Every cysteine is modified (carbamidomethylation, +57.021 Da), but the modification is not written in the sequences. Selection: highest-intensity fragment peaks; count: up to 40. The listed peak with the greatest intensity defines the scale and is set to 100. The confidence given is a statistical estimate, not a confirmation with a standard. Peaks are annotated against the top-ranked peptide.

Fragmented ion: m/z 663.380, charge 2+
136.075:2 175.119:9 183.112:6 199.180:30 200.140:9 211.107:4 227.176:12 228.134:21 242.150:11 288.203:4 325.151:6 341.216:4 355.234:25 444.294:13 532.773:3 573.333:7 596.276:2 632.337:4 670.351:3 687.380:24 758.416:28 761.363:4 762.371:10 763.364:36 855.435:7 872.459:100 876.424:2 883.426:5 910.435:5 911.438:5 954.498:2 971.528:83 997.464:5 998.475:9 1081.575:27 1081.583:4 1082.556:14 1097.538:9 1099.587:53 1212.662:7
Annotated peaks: 175.12 y1; 288.20 y2; 444.29 y4; 573.33 y5; 687.38 y6; 758.42 y7; 872.46 y8; 971.53 y9; 1099.59 y10; 1212.66 y11; 227.18 b2; 355.23 b3; 670.35 y6-NH3; 855.44 y8-NH3; 954.50 y9-NH3; 1081.58 y10-H2O; 1082.56 y10-NH3; 199.18 a2; 200.14 int QV-CO; 228.13 int QV; 242.15 int LQ; 341.22 int LQV
Match: ILQVNANEGVIR (99%)
Modifications: none | Elemental formula: C57H100N18O18 | Intensity explained: 80% | Backbone bonds with an ion: 10 of 11 | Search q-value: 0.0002 | From protein: Nipped-B protein (LOC113506996, A0A7E5WYT9) | Protein positions: 1684-1695 | Organism: Trichoplusia ni | Observed mass: 1324.745 Da

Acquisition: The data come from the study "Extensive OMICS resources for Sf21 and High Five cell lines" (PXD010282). The study's record names Spodoptera frugiperda and Trichoplusia ni. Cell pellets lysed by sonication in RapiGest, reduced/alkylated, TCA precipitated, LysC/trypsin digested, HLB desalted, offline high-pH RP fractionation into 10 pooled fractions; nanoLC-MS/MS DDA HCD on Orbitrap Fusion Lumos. Sample conditions: strain: High Five; material: cells; extract: tryptic peptides, high pH reversed-phase prefractionated; method: MaxQuant Andromeda peak list, HCD FTMS. Proteolytic enzyme: trypsin. Note that fragments of known charge are reported as if singly charged.